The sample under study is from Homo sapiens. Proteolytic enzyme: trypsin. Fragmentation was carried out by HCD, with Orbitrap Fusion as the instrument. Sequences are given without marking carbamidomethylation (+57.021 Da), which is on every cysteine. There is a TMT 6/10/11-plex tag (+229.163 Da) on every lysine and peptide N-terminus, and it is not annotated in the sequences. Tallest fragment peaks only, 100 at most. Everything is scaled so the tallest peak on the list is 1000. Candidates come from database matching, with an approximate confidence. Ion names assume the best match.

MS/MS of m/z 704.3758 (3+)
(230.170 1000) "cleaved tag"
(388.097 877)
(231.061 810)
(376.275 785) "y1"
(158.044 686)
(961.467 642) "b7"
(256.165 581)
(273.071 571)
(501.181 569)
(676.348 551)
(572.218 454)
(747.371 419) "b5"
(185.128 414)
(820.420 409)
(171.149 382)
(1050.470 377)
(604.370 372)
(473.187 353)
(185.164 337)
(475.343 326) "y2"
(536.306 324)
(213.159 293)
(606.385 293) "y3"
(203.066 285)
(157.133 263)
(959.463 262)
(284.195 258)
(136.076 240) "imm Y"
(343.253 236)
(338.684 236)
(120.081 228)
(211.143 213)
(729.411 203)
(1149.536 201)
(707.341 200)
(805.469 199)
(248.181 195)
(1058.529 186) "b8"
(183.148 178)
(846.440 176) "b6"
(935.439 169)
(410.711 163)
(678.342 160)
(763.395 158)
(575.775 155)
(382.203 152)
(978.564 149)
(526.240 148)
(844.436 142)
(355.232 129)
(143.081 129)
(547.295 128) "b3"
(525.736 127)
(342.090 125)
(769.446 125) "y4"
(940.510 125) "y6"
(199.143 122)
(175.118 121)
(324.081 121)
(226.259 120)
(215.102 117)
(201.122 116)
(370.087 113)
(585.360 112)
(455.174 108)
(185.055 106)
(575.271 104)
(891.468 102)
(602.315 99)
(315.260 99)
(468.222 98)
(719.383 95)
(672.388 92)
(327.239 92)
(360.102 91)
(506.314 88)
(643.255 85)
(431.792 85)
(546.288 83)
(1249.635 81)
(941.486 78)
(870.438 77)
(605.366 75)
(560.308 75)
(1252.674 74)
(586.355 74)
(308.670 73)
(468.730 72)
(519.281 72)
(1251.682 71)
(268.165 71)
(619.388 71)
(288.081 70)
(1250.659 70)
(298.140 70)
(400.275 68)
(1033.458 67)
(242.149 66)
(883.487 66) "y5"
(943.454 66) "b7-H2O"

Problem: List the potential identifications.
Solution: TSEEAVDPLGNYMVK
Probability correct: 99%

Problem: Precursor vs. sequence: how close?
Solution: Expected m/z 704.3747; deviation +1.6 ppm.

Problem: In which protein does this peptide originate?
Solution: Sperm-associated antigen 5 (SPAG5, Q96R06), residues 114 to 128.